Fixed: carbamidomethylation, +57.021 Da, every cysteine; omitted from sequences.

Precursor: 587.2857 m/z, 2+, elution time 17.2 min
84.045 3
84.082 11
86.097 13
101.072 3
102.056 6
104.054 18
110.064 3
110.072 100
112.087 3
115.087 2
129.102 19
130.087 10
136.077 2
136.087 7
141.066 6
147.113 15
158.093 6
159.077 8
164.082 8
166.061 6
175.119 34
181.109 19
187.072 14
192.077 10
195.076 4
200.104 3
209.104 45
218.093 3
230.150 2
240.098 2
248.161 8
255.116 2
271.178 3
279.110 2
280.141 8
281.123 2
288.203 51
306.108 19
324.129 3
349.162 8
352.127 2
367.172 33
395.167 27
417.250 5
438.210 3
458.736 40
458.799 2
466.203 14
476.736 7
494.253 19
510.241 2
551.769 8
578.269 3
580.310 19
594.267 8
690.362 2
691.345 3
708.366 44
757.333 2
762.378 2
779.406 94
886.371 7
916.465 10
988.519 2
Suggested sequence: ADAHAQYEIR
Confidence in the match: 0.99
Elemental formula: C50H76N16O17; Monoisotopic mass: 1172.5574 Da; Precursor error: -0.5 ppm; Matched intensity: 78%; Backbone bonds with an ion: 9 of 9; Protein match: Flavin-dependent thymidylate synthase (thyX, A1B0K1); Species: Paracoccus denitrificans
Matched peaks: 84.045 (Imm-E-H2O); 86.097 (Imm-L/I); 101.072 (Imm-Q); 102.056 (Imm-E); 110.072 (Imm-H); 112.087 (Imm-R-NH3); 136.077 (Imm-Y); 158.093 (y1-NH3); 159.077 (a2); 175.119 (y1); 181.109 (internal-AH-CO); 187.072 (b2); 200.104 (internal-AQ); 209.104 (internal-AH); 240.098 (b3-H2O); 271.178 (y2-NH3); 280.141 (internal-AHA); 288.203 (y2); 324.129 (internal-DAH); 367.172 (a4); 395.167 (b4); 417.250 (y3); 438.210 (a5); 458.736 (y7 2+); 466.203 (b5); 494.253 (y8 2+); 551.769 (y9 2+); 580.310 (y4); 594.267 (b6); 690.362 (y5-H2O); 691.345 (y5-NH3); 708.366 (y5); 757.333 (b7); 762.378 (y6-NH3); 779.406 (y6); 886.371 (b8); 916.465 (y7)

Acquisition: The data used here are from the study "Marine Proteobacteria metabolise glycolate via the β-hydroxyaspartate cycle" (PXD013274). Species sampled: Paracoccus denitrificans PD1222. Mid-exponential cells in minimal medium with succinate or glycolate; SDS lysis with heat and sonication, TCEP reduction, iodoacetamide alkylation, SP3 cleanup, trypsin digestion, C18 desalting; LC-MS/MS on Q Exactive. Sample details: strain: PD1222; material: cells; time: mid-exponential phase; extract: SDS lysate, tryptic peptides (SP3). The proteins underwent trypsin digestion. The spectra were recorded on Q Exactive.